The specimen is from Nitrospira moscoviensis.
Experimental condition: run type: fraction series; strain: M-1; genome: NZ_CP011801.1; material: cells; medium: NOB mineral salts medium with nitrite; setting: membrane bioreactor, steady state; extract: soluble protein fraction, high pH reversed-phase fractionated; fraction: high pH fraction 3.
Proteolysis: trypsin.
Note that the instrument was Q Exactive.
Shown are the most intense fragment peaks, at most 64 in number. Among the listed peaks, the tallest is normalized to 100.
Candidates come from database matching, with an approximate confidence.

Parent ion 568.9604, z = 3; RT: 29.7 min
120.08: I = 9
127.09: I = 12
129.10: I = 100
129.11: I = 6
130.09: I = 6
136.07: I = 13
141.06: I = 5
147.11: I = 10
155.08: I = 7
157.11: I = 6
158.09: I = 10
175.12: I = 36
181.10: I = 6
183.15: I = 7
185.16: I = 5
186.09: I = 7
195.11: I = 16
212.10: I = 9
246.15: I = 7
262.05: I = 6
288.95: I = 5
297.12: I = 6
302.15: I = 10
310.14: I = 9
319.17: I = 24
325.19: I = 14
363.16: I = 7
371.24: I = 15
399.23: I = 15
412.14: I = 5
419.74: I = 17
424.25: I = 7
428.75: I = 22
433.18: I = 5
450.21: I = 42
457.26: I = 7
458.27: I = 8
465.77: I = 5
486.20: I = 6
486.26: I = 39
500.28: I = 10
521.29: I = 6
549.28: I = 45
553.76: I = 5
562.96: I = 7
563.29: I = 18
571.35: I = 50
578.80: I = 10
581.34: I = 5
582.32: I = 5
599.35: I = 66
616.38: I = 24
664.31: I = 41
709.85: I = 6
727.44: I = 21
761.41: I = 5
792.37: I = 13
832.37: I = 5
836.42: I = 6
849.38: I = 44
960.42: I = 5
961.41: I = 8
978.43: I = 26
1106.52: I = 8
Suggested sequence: RIESIKEGQDVMGSR [firm, 99%]
Mods: none
Explained intensity: 67%
Bonds covered: 11 of 14
Protein: Protein RecA (recA, A0A0K2GE94)
Protein positions: 229-243
Order taken from the database: R1-E3, G13-S14
Peak identities:
127.09 b2-NH3^2
129.11 a1
157.11 y1-H2O
158.09 y1-NH3
175.12 y1
186.09 int GQ
302.15 y3-NH3
319.17 y3
371.24 a3
399.23 b3
419.74 b7-H2O^2
428.75 b7^2
433.18 y4-NH3
450.21 y4
457.26 b8^2
458.27 a4
486.26 b4
521.29 b9^2
549.28 y5
553.76 y10^2
562.96 p-H2O^3
563.29 p-NH3^3
571.35 a5
578.80 b10^2
581.34 b5-H2O
582.32 b5-NH3
599.35 b5
664.31 y6
727.44 b6
792.37 y7
832.37 y8-NH3
849.38 y8
960.42 y9-H2O
978.43 y9
1106.52 y10